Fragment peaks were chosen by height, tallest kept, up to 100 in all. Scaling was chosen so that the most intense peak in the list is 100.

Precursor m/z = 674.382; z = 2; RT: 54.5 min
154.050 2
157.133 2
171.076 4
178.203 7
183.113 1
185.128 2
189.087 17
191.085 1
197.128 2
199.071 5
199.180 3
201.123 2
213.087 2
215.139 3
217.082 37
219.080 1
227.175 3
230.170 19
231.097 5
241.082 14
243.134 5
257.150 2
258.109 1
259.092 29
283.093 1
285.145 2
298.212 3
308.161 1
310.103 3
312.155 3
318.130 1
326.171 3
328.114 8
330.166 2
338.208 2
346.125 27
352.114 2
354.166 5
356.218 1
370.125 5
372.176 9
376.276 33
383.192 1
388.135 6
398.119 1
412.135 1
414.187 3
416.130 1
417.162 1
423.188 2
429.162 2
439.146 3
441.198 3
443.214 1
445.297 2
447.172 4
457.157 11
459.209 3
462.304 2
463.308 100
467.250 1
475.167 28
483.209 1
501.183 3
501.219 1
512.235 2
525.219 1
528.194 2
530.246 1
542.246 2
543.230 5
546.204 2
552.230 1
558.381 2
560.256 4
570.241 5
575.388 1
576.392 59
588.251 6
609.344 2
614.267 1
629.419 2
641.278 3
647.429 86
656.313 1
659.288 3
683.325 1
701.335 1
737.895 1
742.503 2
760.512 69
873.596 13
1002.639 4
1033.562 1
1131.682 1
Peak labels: 157.13 internal LA-CO, 183.11 internal IS-H2O, 185.13 internal LA, 189.09 a2, 199.07 b2-H2O, 199.18 internal IL-CO, 201.12 internal IS, 215.14 internal EI-CO, 217.08 b2, 227.18 internal IL, 230.17 tag ion, 231.10 internal EE-CO, 241.08 internal EE-H2O, 243.13 internal EI, 259.09 internal EE, 298.21 internal ILA, 318.13 a3, 328.11 b3-H2O, 338.21 internal EIL-H2O, 346.13 b3, 354.17 internal EEI-H2O, 356.22 internal EIL, 370.13 internal EEE-H2O, 372.18 internal EEI, 376.28 y1, 388.14 internal EEE, 445.30 y2-H2O, 447.17 a4, 457.16 b4-H2O, 463.31 y2, 475.17 b4, 501.22 internal EEEI, 558.38 y3-H2O, 560.26 a5, 570.24 b5-H2O, 576.39 y3, 588.25 b5, 629.42 y4-H2O, 647.43 y4, 683.33 b6-H2O, 701.34 b6, 742.50 y5-H2O, 760.51 y5, 873.60 y6, 1002.64 y7, 1131.68 y8
Call: SEEEILAISK[+229.1629] (firm)
Modifications: a TMT 6/10/11-plex tag on K10 | Elemental formula: C56[13C]4H103N12[15N]O21 | Explained intensity: 87% | Backbone bonds with an ion: 8 of 9 | Taxon: Mus musculus | Measured neutral mass: 1346.749 Da

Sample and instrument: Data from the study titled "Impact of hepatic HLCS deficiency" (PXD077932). Material from Mus musculus was analysed. The sample: run type: fraction series; material: liver; genotype: Hlcs floxed; time: 24 h fasted; tmt mix: eGFP-injected control and iCre-injected Hlcs liver knockout; fraction: 12. The proteins underwent trypsin digestion. Fragment spectra were generated by HCD and measured on Orbitrap Fusion Lumos.